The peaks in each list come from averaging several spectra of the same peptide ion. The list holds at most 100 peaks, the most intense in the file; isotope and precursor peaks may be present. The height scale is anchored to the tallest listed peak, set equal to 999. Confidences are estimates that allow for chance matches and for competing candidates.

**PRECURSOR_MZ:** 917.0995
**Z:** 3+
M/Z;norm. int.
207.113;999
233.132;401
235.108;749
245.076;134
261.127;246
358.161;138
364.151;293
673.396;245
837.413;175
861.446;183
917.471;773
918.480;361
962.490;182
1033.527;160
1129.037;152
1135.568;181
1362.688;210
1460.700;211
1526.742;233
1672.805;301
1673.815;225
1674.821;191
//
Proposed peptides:
1. YAEEGADELVFYDITASSDGRVVDK - 90%
Mods: none; Backbone bonds with an ion: 7 of 24; Source protein: Imidazole glycerol phosphate synthase subunit HisF (hisF, P60664); Species: Escherichia coli; Residues the ladder does not order: Y1-A2, E4-V10, F11-Y12, D13-T15, S17-D19, G20-K25
Fragment ions: 207.113 = a2, 235.108 = b2, 245.076 = int. DE, 358.161 = int. DEL, 364.151 = b3, 673.396 = y6, 962.490 = y9, 1033.527 = y10, 1362.688 = y13, 1672.805 = y15, 1673.815 = y15 isotope, 1674.821 = y15 2nd isotope

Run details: The sample was prepared from Escherichia coli. Fragmentation was done with HCD.